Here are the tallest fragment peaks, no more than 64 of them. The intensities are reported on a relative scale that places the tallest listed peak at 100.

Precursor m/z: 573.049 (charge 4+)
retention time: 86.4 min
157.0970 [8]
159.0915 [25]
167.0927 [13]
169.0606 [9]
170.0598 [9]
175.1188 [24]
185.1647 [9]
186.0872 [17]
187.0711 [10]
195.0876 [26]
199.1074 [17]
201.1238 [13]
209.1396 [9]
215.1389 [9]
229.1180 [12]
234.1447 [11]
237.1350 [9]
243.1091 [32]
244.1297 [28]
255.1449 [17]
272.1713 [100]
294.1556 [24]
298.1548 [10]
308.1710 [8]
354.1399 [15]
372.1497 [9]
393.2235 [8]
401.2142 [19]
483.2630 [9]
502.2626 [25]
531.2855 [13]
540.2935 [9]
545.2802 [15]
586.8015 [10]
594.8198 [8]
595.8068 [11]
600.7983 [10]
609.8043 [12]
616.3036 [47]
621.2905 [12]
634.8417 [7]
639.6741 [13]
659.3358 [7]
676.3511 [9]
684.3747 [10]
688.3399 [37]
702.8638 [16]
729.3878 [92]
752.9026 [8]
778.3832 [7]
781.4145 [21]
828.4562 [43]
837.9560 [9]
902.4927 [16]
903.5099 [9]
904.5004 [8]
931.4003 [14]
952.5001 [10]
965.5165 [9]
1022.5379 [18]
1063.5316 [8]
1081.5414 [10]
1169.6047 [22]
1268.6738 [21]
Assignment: SGVEGGQIGHVVFGHVINTEPR (confidence 99%)
Formula: C100H157N31O31
Bond coverage: 17 of 21
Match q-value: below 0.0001
From protein: Beta-ketothiolase (bktB, Q5LWU3)
Protein's organism: Ruegeria pomeroyi
Peak identities:
y2+: 272.1713
y6+: 729.3878
y5+: 616.3036
y7+: 828.4562
GGQ internal: 243.1091
b3+: 244.1297
GH internal: 195.0876
y4+: 502.2626
y1+: 175.1188
GHV internal: 294.1556
y10+: 1169.6047
y14++: 781.4145
y11+: 1268.6738
y3+: 401.2142
y9+: 1022.5379
y2-NH3+: 255.1449
GQ internal: 186.0872
VE-CO internal: 201.1238
GH-CO internal: 167.0927
y18+++: 639.6741
VE internal: 229.1180
EG internal: 187.0711
y12++: 684.3747
EGGQ internal: 372.1497
HV internal: 237.1350
EG-H2O internal: 169.0606
y8++: 483.2630
y8+: 965.5165
HV-CO internal: 209.1396
y15++: 837.9560
GHVV internal: 393.2235
GV internal: 157.0970
y13++: 752.9026
IGH internal: 308.1710
y11++: 634.8417

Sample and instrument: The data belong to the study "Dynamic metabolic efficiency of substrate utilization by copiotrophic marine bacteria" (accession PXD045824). Species listed for the study: Alteromonas macleodii and Ruegeria pomeroyi DSS-3. Proteins were proteolysed with trypsin. Acquisition was done on Orbitrap Fusion.